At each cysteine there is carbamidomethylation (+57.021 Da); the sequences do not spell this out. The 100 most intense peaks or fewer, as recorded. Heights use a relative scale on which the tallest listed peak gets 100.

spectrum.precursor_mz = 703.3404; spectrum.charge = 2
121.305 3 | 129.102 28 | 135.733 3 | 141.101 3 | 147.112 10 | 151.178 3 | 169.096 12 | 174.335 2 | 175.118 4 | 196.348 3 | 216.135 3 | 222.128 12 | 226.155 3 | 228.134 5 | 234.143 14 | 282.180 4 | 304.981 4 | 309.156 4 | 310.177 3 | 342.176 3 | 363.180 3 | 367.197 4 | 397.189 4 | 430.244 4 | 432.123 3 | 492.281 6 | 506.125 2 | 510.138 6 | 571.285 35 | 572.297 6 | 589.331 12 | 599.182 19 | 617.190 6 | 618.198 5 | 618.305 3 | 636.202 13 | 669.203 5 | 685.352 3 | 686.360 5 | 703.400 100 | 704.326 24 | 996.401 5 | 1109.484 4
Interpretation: KPAIMCSPSAESK, probability 99%
Modifications: only the fixed ones | Theoretical neutral mass: 1404.6741 Da | Precursor error: -5.6 ppm | Share of listed intensity explained: 19% | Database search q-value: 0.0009 | From protein: RAD51-associated protein 1 (Rad51ap1, Q8C551) | Residues: 270-282 | Neutral mass: 1404.666 Da | Residues whose order the peaks leave open: K1-P2, M5-S7, P8-A10
Fragment assignments: 129.102 [y1-18] | 147.112 [y1] | 216.135 [y2-18] | 226.155 [b2] | 234.143 [y2] | 342.176 [b6-18(2+)] | 363.180 [y3] | 618.305 [y6] | 996.401 [y9] | 1109.484 [y10]

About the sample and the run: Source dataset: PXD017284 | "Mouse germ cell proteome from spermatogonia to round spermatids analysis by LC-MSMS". Material from Mus musculus was analysed. Conditions of this sample: material: male germ cells; fraction: fraction 2. For digestion, trypsin was used. Acquisition: HCD on Q Exactive HF.